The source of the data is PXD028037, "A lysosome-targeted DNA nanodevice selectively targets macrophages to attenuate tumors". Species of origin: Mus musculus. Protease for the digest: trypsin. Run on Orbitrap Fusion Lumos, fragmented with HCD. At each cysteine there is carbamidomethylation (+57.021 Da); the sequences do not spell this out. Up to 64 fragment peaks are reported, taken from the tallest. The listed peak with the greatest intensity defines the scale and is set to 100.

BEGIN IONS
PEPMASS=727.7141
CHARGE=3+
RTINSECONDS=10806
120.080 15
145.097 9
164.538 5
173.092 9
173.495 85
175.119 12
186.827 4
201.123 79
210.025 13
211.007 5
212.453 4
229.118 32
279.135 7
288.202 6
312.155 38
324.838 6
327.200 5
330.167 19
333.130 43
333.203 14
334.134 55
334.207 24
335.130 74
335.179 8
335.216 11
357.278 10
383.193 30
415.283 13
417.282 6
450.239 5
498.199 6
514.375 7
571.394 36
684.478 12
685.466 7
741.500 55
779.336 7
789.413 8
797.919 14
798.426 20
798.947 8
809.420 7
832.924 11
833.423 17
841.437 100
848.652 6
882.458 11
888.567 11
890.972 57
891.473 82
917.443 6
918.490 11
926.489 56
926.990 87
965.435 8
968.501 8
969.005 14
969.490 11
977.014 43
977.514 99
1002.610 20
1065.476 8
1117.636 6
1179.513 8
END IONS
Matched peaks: none made
Peptide: not identified
Observed mass: 2180.120 Da